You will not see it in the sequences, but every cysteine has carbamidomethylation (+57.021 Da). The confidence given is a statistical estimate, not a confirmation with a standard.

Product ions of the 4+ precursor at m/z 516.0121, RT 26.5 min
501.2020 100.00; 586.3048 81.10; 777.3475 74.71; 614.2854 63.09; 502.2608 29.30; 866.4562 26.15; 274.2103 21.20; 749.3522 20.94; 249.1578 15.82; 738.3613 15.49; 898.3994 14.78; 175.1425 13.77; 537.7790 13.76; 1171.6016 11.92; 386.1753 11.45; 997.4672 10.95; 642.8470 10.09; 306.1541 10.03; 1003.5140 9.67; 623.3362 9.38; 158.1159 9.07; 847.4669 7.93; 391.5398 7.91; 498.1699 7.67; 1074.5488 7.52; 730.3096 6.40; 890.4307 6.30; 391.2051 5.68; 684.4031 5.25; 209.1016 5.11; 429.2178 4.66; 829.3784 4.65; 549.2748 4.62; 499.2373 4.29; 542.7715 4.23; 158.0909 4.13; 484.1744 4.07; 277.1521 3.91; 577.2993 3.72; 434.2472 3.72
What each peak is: no assignments
Candidate peptides: not identified
Observed mass: 2060.019 Da

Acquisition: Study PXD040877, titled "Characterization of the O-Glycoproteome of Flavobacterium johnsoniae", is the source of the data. Sample: Flavobacterium johnsoniae UW101. Conditions of this sample: strain: UW101; material: soluble fraction; extract: SDS-PAGE gel bands, trypsin digest. The proteins underwent trypsin digestion. The mass spectrometer used for acquisition was Orbitrap Fusion Lumos.